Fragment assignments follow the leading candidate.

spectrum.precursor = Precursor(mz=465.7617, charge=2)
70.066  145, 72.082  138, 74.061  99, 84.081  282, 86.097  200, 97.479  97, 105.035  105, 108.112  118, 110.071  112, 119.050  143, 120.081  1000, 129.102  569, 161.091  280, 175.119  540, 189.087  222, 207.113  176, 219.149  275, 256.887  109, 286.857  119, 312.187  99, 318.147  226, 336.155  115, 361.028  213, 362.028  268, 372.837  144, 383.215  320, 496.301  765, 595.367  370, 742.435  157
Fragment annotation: y1 +R (175.119); y3 +AH (383.215); y4 +I (496.301); y5 +V (595.367); y6 +F (742.435); b2 +TS (189.087); b3 +F (336.155); b3-H2O (318.147); a1 (74.061); a2 (161.091); imm V (72.082); imm L/I (86.097); imm H (110.071); imm F (120.081)
Candidates, best first: {"TSFVIAHR": "confident"}
Theoretical neutral mass: 929.5083 Da | Precursor error: +0.6 ppm | Matched intensity: 61% | Bond coverage: 5 of 7 | Order not shown by the fragments: T1-S2, A6-H7

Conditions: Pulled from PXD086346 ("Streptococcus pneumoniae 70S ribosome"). Organism: Streptococcus pneumoniae TIGR4. The sample: strain: TIGR4; material: purified 70S ribosome; genotype: wild type; extract: in-gel trypsin digest, three gel slices. The proteins were cleaved with trypsin. These spectra were measured on Q Exactive HF.